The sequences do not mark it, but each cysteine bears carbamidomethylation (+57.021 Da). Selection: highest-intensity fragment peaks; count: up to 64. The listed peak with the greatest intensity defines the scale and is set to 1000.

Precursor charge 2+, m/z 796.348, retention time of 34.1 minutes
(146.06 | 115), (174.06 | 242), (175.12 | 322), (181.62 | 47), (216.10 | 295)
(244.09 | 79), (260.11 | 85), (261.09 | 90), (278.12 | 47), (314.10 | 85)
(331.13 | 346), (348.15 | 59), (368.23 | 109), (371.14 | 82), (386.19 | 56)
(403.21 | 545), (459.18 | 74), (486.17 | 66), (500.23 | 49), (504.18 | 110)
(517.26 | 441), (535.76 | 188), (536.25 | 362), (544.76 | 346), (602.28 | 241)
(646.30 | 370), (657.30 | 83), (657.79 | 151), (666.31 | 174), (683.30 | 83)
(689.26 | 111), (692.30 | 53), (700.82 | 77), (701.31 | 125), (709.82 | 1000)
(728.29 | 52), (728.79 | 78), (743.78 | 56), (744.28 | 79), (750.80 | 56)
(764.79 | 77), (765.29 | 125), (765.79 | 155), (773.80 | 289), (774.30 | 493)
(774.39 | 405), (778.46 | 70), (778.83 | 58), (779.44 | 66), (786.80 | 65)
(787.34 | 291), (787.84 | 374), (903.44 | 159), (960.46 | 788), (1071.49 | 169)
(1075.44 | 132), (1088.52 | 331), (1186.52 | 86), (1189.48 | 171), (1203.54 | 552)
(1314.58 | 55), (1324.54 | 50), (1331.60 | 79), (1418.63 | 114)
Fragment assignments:
146.06 a1
174.06 b1
175.12 y1
216.10 int(SQ)
244.09 int(QD)
261.09 b2
331.13 int(SQD)
371.14 b3-H2O
386.19 y3-NH3
403.21 y3
459.18 int(SQDQ)
486.17 b4-H2O
500.23 y4-NH3
504.18 b4
517.26 y4
535.76 y9-H2O^2
536.25 y9-NH3^2
544.76 y9^2
602.28 y10^2
646.30 y5
657.30 y11-H2O^2
657.79 y11-NH3^2
666.31 y11^2
689.26 b6
700.82 y12-H2O^2
701.31 y12-NH3^2
709.82 y12^2
774.39 y6
787.34 prec-H2O^2
787.84 prec-NH3^2
903.44 y7
960.46 y8
1071.49 y9-NH3
1075.44 b9
1088.52 y9
1186.52 y10-NH3
1189.48 b10
1203.54 y10
1314.58 y11-NH3
1331.60 y11
1418.63 y12
Peptide matches:
  [Acetyl]-MSQDQGEKENPMR | secure
Molecular formula: C62H102N20O25S2
Theoretical neutral mass: 1590.6766 Da
Share of listed intensity explained: 81%
Observed mass: 1590.681 Da
Stretches of unproven order: P11-M12

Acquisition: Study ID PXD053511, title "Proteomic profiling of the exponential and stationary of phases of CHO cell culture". The sample was prepared from Cricetulus griseus. For digestion, trypsin was used. The peptide ions were fragmented by HCD; the mass spectrometer was Orbitrap Eclipse.